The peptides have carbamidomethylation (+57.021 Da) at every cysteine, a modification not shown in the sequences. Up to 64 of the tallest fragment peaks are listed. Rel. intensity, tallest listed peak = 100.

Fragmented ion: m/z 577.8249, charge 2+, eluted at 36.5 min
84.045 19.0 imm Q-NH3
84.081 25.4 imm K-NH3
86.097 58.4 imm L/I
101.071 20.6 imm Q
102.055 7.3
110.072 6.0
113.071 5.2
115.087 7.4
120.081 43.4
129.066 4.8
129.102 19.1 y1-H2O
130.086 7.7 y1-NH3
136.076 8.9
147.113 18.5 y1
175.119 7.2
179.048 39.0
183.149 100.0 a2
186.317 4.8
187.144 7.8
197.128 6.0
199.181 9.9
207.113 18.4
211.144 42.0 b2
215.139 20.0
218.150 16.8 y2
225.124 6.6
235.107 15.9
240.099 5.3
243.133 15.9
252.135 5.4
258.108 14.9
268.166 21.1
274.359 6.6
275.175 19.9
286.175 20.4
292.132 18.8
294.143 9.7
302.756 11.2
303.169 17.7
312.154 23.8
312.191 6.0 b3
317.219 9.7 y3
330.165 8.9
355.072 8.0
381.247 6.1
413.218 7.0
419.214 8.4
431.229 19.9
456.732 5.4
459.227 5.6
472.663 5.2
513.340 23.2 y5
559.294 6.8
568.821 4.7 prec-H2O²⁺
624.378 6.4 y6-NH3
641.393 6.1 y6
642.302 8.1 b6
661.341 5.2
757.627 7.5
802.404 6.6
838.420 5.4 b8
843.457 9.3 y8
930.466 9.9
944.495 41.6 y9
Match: PLTSDQPVVAK - 99%
PTMs: none
Elemental formula: C51H87N13O17
Monoisotopic mass: 1153.6343 Da
Matched intensity: 46%
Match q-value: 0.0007
Species: Drosophila melanogaster
Specificity: one end was not made by the enzyme
Order not shown by the fragments: P1-L2, S4-D5, P7-V8

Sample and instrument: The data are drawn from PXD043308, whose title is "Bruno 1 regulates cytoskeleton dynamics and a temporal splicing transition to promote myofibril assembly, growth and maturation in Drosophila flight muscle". organism=Drosophila melanogaster. Conditions of this sample: material: flight muscle. For digestion, trypsin was used. Spectra were acquired by HCD fragmentation; the instrument was Q Exactive HF.